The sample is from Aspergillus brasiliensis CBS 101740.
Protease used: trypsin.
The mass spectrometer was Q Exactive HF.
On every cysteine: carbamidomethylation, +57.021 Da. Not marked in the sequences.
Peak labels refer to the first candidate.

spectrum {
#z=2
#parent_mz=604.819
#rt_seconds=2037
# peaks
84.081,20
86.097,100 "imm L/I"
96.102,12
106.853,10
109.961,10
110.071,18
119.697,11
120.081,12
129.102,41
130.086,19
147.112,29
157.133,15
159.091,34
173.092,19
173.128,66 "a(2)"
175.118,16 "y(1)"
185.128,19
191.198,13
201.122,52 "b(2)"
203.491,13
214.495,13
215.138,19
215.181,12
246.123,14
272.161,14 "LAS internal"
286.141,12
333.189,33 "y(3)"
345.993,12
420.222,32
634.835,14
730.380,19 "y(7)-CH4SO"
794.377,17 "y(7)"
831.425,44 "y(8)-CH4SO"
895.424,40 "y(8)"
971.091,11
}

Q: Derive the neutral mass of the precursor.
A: In daltons, 1207.623, from (m/z − 1.00728) × 2.

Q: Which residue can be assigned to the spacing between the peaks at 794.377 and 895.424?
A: For a gap of 101.047, the match is threonine (T), with residue mass 101.048.

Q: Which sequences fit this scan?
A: SLITSNM[Oxidation]LASR, probability 99%

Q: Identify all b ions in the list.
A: b2.